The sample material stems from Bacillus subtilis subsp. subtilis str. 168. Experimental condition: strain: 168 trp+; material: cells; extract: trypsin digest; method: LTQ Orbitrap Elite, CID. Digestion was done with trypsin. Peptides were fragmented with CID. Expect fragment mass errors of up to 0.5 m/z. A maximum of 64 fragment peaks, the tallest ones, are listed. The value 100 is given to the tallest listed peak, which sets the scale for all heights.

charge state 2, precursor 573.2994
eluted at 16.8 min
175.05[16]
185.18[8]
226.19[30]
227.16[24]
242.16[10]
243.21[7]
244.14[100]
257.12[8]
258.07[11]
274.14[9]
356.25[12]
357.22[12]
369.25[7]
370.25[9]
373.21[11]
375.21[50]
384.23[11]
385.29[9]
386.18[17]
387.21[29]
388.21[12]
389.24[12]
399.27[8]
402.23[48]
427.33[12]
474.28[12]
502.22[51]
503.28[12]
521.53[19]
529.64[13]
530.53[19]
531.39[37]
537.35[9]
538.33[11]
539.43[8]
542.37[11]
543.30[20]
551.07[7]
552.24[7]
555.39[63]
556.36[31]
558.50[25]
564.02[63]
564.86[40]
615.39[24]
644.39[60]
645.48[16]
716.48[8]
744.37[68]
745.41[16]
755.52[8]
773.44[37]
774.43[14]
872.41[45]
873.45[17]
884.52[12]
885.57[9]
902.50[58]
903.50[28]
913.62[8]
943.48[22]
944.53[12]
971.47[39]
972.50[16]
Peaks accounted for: 175.05 (y1), 226.19 (b2-H2O), 244.14 (b2), 274.14 (y2), 356.25 (b3-NH3), 373.21 (b3), 384.23 (y3-H2O), 387.21 (y6++), 402.23 (y3), 474.28 (a4), 502.22 (b4), 503.28 (b4 M+1), 531.39 (y4), 564.02 (p-H2O++), 615.39 (b5), 644.39 (y5), 645.48 (y5 M+1), 716.48 (a6), 744.37 (b6), 745.41 (b6 M+1), 755.52 (y6-H2O), 773.44 (y6), 774.43 (y6 M+1), 872.41 (b7), 873.45 (b7 M+1), 884.52 (y7-H2O), 902.50 (y7), 903.50 (y7 M+1), 943.48 (a8), 971.47 (b8), 972.50 (b8 M+1)
Putative IDs:
* SREEIEQVR (0.99)
PTMs: none
Chemical formula: C46H80N16O18
Calculated mass: 1144.5836 Da
Neutral mass: 1144.584 Da